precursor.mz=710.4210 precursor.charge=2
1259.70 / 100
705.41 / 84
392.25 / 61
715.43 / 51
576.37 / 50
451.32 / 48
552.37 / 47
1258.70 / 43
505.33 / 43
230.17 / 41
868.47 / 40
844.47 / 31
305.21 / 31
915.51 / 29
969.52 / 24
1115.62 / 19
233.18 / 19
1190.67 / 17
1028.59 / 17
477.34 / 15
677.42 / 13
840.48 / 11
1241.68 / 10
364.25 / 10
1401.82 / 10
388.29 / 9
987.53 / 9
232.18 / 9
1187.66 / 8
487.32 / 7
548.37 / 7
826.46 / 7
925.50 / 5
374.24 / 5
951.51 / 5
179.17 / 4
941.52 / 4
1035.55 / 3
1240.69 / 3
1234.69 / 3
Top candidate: (tmtpro)-SLAEYTK(tmtpro)
Estimated confidence: 99%
Could also be: none in contention
PTMs: a TMTpro tag on the N-terminus and a TMTpro tag on K7
Calculated monoisotopic mass: 1418.8266 Da
Precursor mass error: +0.6 ppm
Bonds covered: 6 of 6
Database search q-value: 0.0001
Protein: CD209 antigen-like protein D (Cd209d, Q91ZW8)
Position in protein: 42-48
Precursor neutral mass: 1418.827 Da
Stretches of unproven order: none
Labelled peaks:
- 705.41: b4
- 392.25: b1
- 715.43: y3
- 576.37: b3
- 451.32: y1
- 552.37: y2
- 505.33: b2
- 868.47: b5
- 844.47: y4
- 305.21: tag ion
- 915.51: y5
- 969.52: b6
- 1028.59: y6
- 477.34: a2
- 677.42: a4
- 840.48: a5
- 364.25: a1
- 487.32: b2-H2O
- 548.37: a3
- 826.46: y4-H2O
- 951.51: b6-H2O
- 941.52: a6

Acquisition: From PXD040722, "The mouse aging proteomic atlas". The sample material stems from Mus musculus. Recorded for this sample: strain: C57BL/6J; genotype: wild type; mixed in run: ages 6, 15, 24 and 30 months. The protease here was trypsin. Source instrument: Orbitrap Fusion Lumos.